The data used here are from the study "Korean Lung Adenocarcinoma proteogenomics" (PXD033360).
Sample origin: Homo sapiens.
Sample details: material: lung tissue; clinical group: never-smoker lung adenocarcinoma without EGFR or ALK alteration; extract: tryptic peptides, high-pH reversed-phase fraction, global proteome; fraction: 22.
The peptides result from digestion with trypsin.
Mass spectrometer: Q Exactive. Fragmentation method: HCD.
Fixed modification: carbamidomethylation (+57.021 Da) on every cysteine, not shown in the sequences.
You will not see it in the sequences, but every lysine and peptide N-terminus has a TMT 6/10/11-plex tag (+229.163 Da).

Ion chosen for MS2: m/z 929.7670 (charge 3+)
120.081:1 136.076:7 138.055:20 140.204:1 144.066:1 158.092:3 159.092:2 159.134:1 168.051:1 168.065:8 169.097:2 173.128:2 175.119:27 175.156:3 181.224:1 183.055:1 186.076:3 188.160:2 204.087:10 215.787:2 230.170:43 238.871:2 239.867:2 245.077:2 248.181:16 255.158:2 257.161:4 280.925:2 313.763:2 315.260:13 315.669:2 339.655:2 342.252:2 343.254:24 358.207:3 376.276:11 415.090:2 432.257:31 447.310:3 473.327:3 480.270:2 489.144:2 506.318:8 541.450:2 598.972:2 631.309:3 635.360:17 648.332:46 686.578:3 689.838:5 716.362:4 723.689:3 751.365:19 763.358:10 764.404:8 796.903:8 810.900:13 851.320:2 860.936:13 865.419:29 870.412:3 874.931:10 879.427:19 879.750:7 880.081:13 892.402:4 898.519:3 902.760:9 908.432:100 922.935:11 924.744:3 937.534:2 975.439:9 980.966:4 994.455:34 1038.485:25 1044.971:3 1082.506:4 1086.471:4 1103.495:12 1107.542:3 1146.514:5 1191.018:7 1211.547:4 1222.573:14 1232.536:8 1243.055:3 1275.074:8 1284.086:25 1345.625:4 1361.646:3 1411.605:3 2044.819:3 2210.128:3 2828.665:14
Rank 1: LYEEDDLDRLEQM[+15.9949]EDSEGTVR (confidence 0.99)
Mods: oxidation on M13
Molecular formula: C112[13C]4H184N29[15N]O47S
Calculated mass: 2786.2755 Da
Share of listed intensity explained: 57%
Cleavages seen: 16 of 20
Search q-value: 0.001
Protein match: Liprin-beta-1 (PPFIBP1, Q86W92)
Residues: 950-970
Measured neutral mass: 2786.279 Da
Residues whose order the peaks leave open: L10-E11, S16-E17, G18-V20
Matched peaks: 908.432 -> prec-CH4SO+++, 648.332 -> y6, 230.170 -> whole tag, 994.455 -> b6, 432.257 -> y4, 175.119 -> y1, 343.254 -> b1, 879.427 -> b5, 635.360 -> b3, 1222.573 -> b8, 315.260 -> a1, 810.900 -> b11++, 1103.495 -> y10-CH4SO, 874.931 -> b12++, 763.358 -> y7, 975.439 -> y9-CH4SO, 764.404 -> b4, 506.318 -> b2, 1232.536 -> y11-CH4SO, 136.076 -> Imm-Y, 689.838 -> b9++, 257.161 -> y2-NH3, 1345.625 -> y12-CH4SO, 892.402 -> y8, 158.092 -> y1-NH3, 1107.542 -> b7, 1361.646 -> b9-NH3, 358.207 -> y3-NH3, 631.309 -> y6-NH3, 489.144 -> int EEDD